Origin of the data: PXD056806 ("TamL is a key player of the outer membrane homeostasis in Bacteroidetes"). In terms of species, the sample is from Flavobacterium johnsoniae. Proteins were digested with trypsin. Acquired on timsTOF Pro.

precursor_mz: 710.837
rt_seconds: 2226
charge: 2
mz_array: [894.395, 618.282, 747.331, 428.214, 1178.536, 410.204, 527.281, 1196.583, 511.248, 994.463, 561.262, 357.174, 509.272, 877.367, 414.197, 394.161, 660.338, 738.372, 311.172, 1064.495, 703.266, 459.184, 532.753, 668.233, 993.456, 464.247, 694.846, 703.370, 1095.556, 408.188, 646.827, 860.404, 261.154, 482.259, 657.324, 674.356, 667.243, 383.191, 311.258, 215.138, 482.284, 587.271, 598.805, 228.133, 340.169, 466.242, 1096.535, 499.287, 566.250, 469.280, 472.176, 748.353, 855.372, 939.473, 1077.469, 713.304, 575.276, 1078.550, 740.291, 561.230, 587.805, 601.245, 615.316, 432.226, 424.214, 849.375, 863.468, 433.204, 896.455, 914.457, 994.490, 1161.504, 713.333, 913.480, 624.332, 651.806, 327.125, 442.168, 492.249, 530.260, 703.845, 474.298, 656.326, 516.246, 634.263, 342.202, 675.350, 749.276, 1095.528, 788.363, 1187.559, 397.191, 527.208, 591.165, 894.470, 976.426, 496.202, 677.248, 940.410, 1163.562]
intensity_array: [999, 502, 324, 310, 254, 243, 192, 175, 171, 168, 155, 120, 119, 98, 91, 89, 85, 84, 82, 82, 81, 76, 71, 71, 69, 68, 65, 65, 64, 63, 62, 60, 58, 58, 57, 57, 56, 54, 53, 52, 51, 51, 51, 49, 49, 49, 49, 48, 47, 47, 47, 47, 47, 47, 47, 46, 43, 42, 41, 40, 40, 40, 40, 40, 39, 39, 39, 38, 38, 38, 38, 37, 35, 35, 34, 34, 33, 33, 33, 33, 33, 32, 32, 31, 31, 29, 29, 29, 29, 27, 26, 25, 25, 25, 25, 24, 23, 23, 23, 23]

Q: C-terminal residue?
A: K = lysine.

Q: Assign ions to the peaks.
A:
261.154 y2 +NK
561.262 y5 +NAD
618.282 y6 +G
747.331 y7 +E
894.395 y8 +F
993.456 y9 +V
1064.495 y10 +A
532.753 y10(2+)
1178.536 y11 +N
357.174 b3 +EIN
428.214 b4 +A
527.281 b5 +V
674.356 b6 +F
860.404 b8 +EG
877.367 y8-NH3
976.426 y9-NH3
1161.504 y11-NH3
410.204 b4-H2O
509.272 b5-H2O
657.324 b6-NH3
215.138 a2
499.287 a5
228.133 int(IN)
432.226 int(NAVF)
433.204 int(VFEG)

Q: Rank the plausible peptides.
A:
  EINAVFEGNADNK (prob. 99%)

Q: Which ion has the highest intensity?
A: The signal at m/z 894.395 is annotated y8: the last 8 residues (FEGNADNK), charge 1+.

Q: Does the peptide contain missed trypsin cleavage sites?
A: Zero missed sites.